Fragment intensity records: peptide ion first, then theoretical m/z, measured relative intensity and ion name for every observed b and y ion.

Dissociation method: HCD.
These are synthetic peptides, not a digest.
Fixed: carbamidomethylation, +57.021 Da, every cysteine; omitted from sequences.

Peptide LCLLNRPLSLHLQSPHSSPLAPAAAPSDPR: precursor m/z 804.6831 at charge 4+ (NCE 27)
175.119 0.01 = y1
272.172 1.00 = y2
274.122 0.02 = b2
286.145 0.03 = y5 2+
321.664 0.01 = y6 2+
387.199 0.01 = y3
387.206 0.01 = b3
441.227 0.23 = y9 2+
474.231 0.01 = y4
476.746 0.02 = y10 2+
571.283 0.23 = y5
581.814 0.02 = y12 2+
625.330 0.01 = y13 2+
627.349 0.01 = b16 3+
642.321 0.10 = y6
656.360 0.03 = b17 3+
659.377 0.04 = b11 2+
685.370 0.11 = b18 3+
713.358 0.12 = y7
715.919 0.02 = b12 2+
717.721 0.04 = b19 3+
755.416 0.25 = b20 3+
770.434 0.03 = b6
779.095 0.43 = b21 3+
779.948 0.02 = b13 2+
784.395 0.07 = y8
785.902 0.01 = y16 2+
811.446 0.04 = b22 3+
823.464 0.02 = b14 2+
835.125 0.15 = b23 3+
858.804 0.12 = b24 3+
881.448 0.39 = y9
893.448 0.01 = y18 2+
940.520 0.04 = b16 2+
943.842 0.01 = y27 3+
943.845 0.01 = b27 3+
949.990 0.01 = y19 2+
952.485 0.06 = y10
981.537 0.02 = y28 3+
982.187 0.05 = b28 3+
984.036 0.03 = b17 2+
1018.519 0.07 = y20 2+
1027.552 0.10 = b18 2+
1065.569 0.01 = y11
1132.620 0.08 = b20 2+
1162.621 0.02 = y12
1168.139 0.38 = b21 2+
1180.687 0.02 = b10
1252.184 0.02 = b23 2+
1287.702 0.02 = b24 2+
1317.746 0.01 = b11
1323.221 0.04 = b25 2+
1558.889 0.01 = b13

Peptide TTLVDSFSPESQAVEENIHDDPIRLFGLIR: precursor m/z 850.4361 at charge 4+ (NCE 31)
175.119 0.14 = y1
203.103 0.49 = b2
316.187 0.47 = b3
415.255 0.14 = b4
530.282 0.08 = b5
542.853 0.99 = y9 2+
600.367 0.25 = y10 2+
646.346 0.02 = y16 3+
657.880 0.10 = y11 2+
726.410 0.29 = y12 2+
774.745 0.12 = y20 3+
782.952 0.09 = y13 2+
839.973 0.27 = y14 2+
850.110 1.00 = y22 3+
879.121 0.31 = y23 3+
904.494 0.33 = y15 2+
928.143 0.02 = y24 3+
969.016 0.92 = y16 2+
1018.550 0.82 = y17 2+
1054.068 0.84 = y18 2+
1084.699 0.51 = y9
1118.098 0.20 = y19 2+
1161.614 0.61 = y20 2+
1199.726 0.18 = y10
1226.135 0.17 = y21 2+
1274.661 0.86 = y22 2+
1318.177 0.16 = y23 2+

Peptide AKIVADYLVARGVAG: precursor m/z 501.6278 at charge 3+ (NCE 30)
147.076 0.17 = y2
200.139 0.11 = b2
246.145 0.01 = y3
299.682 0.01 = b6 2+
303.166 0.01 = y4
313.223 0.06 = b3
315.190 0.03 = y7 2+
371.732 0.01 = y8 2+
381.213 0.02 = b7 2+
412.292 0.06 = b4
459.267 0.06 = y5
530.305 0.58 = y6
598.356 0.19 = b6
600.859 0.01 = b11 2+
629.369 1.00 = b12 2+
629.373 1.00 = y7
678.904 0.05 = b13 2+
714.422 0.01 = b14 2+
742.457 0.11 = y8
761.419 0.36 = b7
874.503 0.14 = b8
905.520 0.01 = y9
1091.584 0.01 = y11
1257.731 0.01 = b12